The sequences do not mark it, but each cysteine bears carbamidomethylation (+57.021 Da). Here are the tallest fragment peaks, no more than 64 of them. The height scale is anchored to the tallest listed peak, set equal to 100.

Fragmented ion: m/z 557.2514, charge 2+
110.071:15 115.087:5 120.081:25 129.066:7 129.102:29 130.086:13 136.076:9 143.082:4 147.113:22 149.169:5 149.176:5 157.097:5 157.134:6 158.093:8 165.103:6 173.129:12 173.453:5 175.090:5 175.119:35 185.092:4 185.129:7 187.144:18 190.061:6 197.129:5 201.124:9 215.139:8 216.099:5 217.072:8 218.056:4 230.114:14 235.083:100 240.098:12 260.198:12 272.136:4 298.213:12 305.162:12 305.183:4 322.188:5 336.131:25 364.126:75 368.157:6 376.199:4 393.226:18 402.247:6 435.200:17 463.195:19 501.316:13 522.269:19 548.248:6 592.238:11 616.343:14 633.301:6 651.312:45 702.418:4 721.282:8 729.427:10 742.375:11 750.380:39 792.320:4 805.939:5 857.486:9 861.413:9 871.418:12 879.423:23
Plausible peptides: {"HN(-17.03)EVEEAFR": 0.75}
Observed mass: 1112.488 Da
Annotated peaks:
110.071	imm. H
120.081	imm. F
158.093	y1-NH3
175.119	y1
217.072	b2-H2O
218.056	b2-NH3
235.083	b2
305.162	y2-NH3
322.188	y2
336.131	a3
364.126	b3
376.199	y3-NH3
393.226	y3
435.200	a4
463.195	b4
522.269	y4
548.248	parent-H2O^2+
592.238	b5
633.301	y5-H2O
651.312	y5
721.282	b6
750.380	y6
792.320	b7
861.413	y7-H2O
879.423	y7

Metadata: The material is from Fusobacterium nucleatum subsp. nucleatum ATCC 23726. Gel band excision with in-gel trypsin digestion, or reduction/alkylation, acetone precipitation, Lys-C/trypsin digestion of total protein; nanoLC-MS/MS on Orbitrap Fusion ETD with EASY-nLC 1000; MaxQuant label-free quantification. Sample conditions: strain: ATCC 23726; material: cells; genome: NZ_CP028109.1. Digestion enzyme: trypsin. MS instrument: Orbitrap Fusion | fragmentation: HCD.